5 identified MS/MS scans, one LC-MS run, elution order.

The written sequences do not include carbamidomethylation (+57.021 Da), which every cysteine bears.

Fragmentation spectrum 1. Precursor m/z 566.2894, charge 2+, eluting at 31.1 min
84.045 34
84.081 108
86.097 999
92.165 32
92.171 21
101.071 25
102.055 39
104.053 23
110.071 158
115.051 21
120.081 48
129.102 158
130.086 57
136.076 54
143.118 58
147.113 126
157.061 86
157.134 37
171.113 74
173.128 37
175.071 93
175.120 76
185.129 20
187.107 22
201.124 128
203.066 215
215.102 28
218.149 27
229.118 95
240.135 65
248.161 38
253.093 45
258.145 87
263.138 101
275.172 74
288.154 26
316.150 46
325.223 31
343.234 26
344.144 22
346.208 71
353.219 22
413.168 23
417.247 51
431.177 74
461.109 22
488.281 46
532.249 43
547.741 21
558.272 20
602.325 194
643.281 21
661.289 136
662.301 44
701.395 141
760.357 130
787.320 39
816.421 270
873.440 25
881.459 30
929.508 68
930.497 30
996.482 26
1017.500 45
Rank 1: SDIDVNAAAGAK 99%
Explained intensity: 64%
Bonds covered: 10 of 11
Order taken from the database: S1-D2
Peak labels:
84.081  Imm-K-NH3
86.097  Imm-L/I
129.102  y1-H2O
130.086  y1-NH3
147.113  y1
175.071  a2
187.107  int DV-CO
201.124  y2-NH3
203.066  b2
215.102  int DV
218.149  y2
229.118  int DI
258.145  y3-NH3
275.172  y3
288.154  a3
316.150  b3
344.144  int DID
346.208  y4
413.168  b4-H2O
417.247  y5
431.177  b4
488.281  y6
602.325  y7
701.395  y8
816.421  y9
929.508  y10

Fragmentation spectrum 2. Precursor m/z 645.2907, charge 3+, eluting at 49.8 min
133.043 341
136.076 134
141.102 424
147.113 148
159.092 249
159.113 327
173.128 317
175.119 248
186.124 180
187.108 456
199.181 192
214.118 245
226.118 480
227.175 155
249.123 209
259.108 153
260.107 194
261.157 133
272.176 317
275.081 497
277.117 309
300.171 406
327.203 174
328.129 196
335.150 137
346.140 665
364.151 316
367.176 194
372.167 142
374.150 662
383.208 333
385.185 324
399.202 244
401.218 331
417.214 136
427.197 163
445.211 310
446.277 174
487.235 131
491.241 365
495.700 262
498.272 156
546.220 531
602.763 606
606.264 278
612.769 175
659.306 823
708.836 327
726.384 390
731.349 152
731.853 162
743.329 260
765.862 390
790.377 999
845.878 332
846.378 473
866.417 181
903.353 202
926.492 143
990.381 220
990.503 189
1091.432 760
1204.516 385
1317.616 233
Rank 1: GSVCNVLLTSCHDGVCR 99%
Explained intensity: 45%
Bonds covered: 13 of 16
Order taken from the database: G1-V3, G14-V15
Peak labels:
133.043  Imm-C(cam)
175.119  y1
226.118  b3-H2O
327.203  int NVL
335.150  y2
372.167  y6 2+
374.150  int VCN
487.235  int CNVL
491.241  y4
495.700  y8 2+
546.220  y9 2+
602.763  y10 2+
606.264  y5
659.306  y11 2+
708.836  y12 2+
743.329  y6
765.862  y13 2+
845.878  y14 2+
846.378  y14 2+ 13C
903.353  y7
926.492  b9-H2O
990.381  y8
1091.432  y9
1204.516  y10
1317.616  y11

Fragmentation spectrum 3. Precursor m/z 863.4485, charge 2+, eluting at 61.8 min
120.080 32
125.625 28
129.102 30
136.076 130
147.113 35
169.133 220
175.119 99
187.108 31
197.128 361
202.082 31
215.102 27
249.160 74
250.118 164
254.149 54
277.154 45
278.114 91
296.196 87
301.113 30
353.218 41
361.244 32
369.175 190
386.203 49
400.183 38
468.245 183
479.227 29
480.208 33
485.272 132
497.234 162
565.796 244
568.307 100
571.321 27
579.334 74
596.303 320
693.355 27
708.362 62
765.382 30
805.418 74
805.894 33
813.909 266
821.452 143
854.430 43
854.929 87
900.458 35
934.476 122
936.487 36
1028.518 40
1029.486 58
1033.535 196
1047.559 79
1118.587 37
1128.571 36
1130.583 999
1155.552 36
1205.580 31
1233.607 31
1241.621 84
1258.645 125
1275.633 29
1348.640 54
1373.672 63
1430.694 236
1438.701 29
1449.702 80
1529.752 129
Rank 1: VPVGDQPPDIEYQIR 99%
Explained intensity: 73%
Bonds covered: 12 of 14
Order taken from the database: E11-Q13
Peak labels:
136.076  Imm-Y
169.133  a2
175.119  y1
197.128  b2
254.149  int PVG
296.196  b3
301.113  int GDQ
353.218  b4
369.175  int PVGD
400.183  int VGDQ
468.245  b5
497.234  int PVGDQ
565.796  y9 2+
568.307  a6
596.303  b6
693.355  b7
708.362  y5
765.382  y13 2+
813.909  y14 2+
821.452  y6
854.430  parent-H2O 2+
854.929  parent-NH3 2+
936.487  y7
1033.535  y8
1130.583  y9
1241.621  y10-NH3
1258.645  y10
1373.672  y11
1430.694  y12
1438.701  b13
1529.752  y13

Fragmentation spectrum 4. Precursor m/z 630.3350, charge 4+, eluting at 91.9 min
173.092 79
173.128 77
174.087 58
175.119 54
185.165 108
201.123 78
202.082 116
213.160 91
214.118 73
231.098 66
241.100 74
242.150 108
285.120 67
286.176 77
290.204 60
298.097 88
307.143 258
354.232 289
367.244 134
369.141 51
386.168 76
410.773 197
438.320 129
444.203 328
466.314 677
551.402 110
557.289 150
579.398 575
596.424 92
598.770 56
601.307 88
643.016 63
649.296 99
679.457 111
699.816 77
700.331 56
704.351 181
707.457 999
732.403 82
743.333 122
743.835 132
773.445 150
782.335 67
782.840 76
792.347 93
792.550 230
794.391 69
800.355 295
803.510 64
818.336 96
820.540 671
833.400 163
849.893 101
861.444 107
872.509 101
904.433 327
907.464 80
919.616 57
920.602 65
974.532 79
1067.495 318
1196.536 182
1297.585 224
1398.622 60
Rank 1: RPLVLQLVNSTTEYAEFLHCK 99%
Explained intensity: 78%
Bonds covered: 17 of 20
Order taken from the database: R1-L3, C20-K21
Peak labels:
174.087  int NS-CO
175.119  b3-H2O 2+
185.165  int LV-CO
202.082  int NS
213.160  int LV
214.118  int VN
231.098  int TE
242.150  int LQ
290.204  b5 2+
298.097  int HC
307.143  y2
354.232  b6 2+
367.244  b3
410.773  b7 2+
438.320  a4
444.203  y3
466.314  b4
551.402  a5
557.289  y4
579.398  b5
598.770  y9 2+
649.296  y10 2+
679.457  a6
699.816  y11 2+
704.351  y5
707.457  b6
743.333  y12 2+
743.835  y12 2+ 13C
800.355  y13 2+
803.510  b7-NH3
820.540  b7
833.400  y6
849.893  y14 2+
904.433  y7
919.616  b8
1067.495  y8
1196.536  y9
1297.585  y10
1398.622  y11

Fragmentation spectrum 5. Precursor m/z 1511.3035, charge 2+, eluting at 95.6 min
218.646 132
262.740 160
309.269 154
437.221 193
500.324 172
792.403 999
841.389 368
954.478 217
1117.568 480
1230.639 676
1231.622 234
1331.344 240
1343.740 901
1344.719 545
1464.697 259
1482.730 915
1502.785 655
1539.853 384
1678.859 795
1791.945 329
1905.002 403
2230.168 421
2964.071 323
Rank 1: HIADLAGNPEVILPVPAFNVINGGSHAGNK 90%
Explained intensity: 78%
Bonds covered: 8 of 29
Order taken from the database: H1-D4, L5-N8, P9-V11, P14-V15, P16-V20, N22-K30
Peak labels:
437.221  b4
792.403  b8
841.389  y9
954.478  y10
1117.568  b11
1230.639  b12
1343.740  b13
1482.730  y15
1502.785  parent-NH3 2+
1539.853  b15
1678.859  y17
1791.945  y18
1905.002  y19
2230.168  y22

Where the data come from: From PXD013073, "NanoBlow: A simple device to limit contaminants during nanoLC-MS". Origin (species): Mus musculus. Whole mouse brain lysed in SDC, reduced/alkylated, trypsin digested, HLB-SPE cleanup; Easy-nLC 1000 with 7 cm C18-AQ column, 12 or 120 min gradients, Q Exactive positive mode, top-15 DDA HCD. Proteins were proteolysed with trypsin. For these measurements the instrument was Q Exactive and fragmentation was done by HCD.